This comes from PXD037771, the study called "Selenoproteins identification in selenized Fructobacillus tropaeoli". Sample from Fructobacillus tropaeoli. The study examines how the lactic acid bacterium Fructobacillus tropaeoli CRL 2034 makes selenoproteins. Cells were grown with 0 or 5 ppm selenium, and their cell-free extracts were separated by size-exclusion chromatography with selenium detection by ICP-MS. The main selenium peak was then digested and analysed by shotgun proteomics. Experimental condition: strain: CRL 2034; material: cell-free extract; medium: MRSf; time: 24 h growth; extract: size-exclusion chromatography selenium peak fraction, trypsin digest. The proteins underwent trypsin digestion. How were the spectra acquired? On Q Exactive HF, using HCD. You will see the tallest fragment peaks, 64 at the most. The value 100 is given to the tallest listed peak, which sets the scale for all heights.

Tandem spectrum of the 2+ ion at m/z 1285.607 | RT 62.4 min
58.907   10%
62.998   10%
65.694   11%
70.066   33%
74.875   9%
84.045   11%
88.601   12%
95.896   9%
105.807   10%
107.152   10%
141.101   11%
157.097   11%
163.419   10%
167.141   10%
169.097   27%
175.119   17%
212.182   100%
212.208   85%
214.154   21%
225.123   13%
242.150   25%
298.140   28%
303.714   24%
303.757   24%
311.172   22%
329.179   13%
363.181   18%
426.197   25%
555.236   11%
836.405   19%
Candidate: QLSPAEQEDAFYQNLPFGTAGMR
How sure: 60%
Other contenders: something unlisted - 40%
Assignments: 70.066 (immonium P); 84.045 (immonium E-H2O); 175.119 (y1); 214.154 (a2); 225.123 (b2-NH3); 242.150 (b2); 298.140 (PAE internal); 311.172 (b3-H2O); 329.179 (b3); 363.181 (y3); 426.197 (PAEQ internal); 555.236 (PAEQE internal); 836.405 (y8)